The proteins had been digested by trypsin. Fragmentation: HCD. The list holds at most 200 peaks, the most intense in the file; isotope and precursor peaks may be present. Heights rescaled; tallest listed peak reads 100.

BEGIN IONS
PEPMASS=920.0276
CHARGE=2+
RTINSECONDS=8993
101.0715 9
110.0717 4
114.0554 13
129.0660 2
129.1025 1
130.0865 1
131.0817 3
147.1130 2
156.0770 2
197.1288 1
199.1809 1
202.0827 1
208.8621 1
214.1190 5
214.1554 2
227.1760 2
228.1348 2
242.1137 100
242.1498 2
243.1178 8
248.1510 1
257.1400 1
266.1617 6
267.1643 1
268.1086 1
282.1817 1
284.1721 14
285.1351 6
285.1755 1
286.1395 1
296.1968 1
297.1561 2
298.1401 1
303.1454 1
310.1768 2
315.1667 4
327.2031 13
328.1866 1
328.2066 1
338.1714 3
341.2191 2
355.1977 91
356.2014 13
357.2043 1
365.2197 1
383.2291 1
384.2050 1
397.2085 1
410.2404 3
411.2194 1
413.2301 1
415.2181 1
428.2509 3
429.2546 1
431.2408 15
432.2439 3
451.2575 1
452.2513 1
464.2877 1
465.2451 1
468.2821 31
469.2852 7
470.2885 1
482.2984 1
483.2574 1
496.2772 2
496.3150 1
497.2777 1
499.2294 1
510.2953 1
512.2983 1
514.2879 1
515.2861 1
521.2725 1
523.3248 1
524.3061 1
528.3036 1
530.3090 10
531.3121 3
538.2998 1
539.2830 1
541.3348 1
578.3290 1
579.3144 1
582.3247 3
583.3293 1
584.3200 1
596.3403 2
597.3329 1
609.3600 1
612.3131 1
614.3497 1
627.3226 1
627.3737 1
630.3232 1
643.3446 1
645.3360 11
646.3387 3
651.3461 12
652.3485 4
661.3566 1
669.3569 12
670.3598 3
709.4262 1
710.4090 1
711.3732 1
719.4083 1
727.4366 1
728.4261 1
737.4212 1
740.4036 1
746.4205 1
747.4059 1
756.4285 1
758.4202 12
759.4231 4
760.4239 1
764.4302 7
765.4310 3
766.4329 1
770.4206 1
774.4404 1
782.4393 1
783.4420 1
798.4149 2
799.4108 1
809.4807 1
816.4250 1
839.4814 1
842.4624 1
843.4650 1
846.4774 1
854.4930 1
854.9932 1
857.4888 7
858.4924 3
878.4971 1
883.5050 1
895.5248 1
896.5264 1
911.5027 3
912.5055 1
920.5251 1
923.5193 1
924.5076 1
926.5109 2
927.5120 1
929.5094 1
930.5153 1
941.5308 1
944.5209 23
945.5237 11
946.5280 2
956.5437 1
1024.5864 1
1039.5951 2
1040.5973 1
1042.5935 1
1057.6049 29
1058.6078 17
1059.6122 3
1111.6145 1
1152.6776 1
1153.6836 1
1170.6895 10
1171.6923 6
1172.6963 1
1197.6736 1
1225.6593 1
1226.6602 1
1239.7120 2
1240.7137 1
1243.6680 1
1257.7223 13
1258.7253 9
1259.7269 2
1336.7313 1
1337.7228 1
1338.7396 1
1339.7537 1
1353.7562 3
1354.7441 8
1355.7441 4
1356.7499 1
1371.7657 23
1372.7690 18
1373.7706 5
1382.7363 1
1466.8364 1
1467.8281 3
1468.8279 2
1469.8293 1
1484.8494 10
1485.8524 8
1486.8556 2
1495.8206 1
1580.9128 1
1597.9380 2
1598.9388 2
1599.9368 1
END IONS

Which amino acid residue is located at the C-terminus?
Lysine (K).

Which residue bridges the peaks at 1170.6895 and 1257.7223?
The gap amounts to 87.0328; the matching residue is serine (S) at residue mass 87.0320.

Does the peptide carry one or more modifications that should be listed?
Yes, acetylation on the N-terminus.

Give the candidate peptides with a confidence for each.
1. [+42.0106]-AQLLNSILSVIDVFHK, probability 0.99

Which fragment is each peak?
242.1137  b2
355.1977  b3
468.2821  b4
1057.6049  y9
1371.7657  y12
944.5209  y8
1372.7690  y12 iso1
1058.6078  y9 iso1
431.2408  y3
284.1721  y2
1257.7223  y11
356.2014  b3 iso1
327.2031  a3
114.0554  b1
669.3569  b6
651.3461  b6-H2O
758.4202  y6
645.3360  y5
945.5237  y8 iso1
530.3090  y4
1170.6895  y10
1484.8494  y13
101.0715  immonium Q
1258.7253  y11 iso1
1485.8524  y13 iso1
243.1178  b2 iso1
1354.7441  y12-NH3
469.2852  b4 iso1
857.4888  y7
764.4302  b7-H2O
285.1351  int FH
1171.6923  y10 iso1
266.1617  y2-H2O
214.1190  a2
1373.7706  y12 iso2
759.4231  y6 iso1
315.1667  int LNS
110.0717  immonium H
1355.7441  y12-NH3 iso1
652.3485  b6-H2O iso1
1467.8281  y13-NH3
646.3387  y5 iso1
670.3598  b6 iso1
1353.7562  y12-H2O
911.5027  precursor-NH3²⁺
432.2439  y3 iso1
1059.6122  y9 iso2
765.4310  b7-H2O iso1
531.3121  y4 iso1
858.4924  y7 iso1
582.3247  b5
428.2509  int LLNS
338.1714  b3-NH3
1039.5951  y9-H2O
1468.8279  y13-NH3 iso1
1486.8556  y13 iso2
297.1561  int LNS-H2O
341.2191  int LLN
1597.9380  y14
1259.7269  y11 iso2
242.1498  int QL
147.1130  y1
926.5109  y8-H2O
1598.9388  y14 iso1
946.5280  y8 iso2
1239.7120  y11-H2O
214.1554  int QL-CO
227.1760  int LL
228.1348  int LN
499.2294  int DVFH
384.2050  int VFH
202.0827  int NS
413.2301  y3-H2O
285.1755  y2 iso1
1466.8364  y13-H2O
1172.6963  y10 iso2
1040.5973  y9-H2O iso1
199.1809  int LL-CO
895.5248  b8
129.1025  y1-H2O
1240.7137  y11-H2O iso1
328.2066  a3 iso1
782.4393  b7
1356.7499  y12-NH3 iso2
415.2181  int SVID
451.2575  b4-NH3
130.0865  y1-NH3
740.4036  y6-H2O
257.1400  int FH-CO
1152.6776  y10-H2O
627.3226  y5-H2O
328.1866  int VID
1580.9128  y14-NH3
512.2983  y4-H2O
357.2043  b3 iso2
927.5120  y8-H2O iso1
896.5264  b8 iso1
1599.9368  y14 iso2
429.2546  int LLNS iso1
286.1395  int FH iso1
583.3293  b5 iso1
760.4239  y6 iso2
783.4420  b7 iso1
766.4329  b7-H2O iso2
854.9932  y15-H2O²⁺ iso1
839.4814  y7-H2O
1153.6836  y10-H2O iso1
267.1643  y2-H2O iso1
878.4971  b8-NH3
1469.8293  y13-NH3 iso2
854.4930  y15-H2O²⁺
470.2885  b4 iso2

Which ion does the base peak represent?
The ion b2 accounts for m/z 242.1137: the first 2 residues (AQ), charge 1+.

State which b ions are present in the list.
b1, b2, b3, b4, b5, b6, b7 and b8.

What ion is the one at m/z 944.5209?
Ion y8 is the peak at m/z 944.5209: the last 8 residues (SVIDVFHK), charge 1+.

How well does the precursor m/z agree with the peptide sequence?
Taking 920.0224 as the calculated m/z, the error equals +5.7 ppm.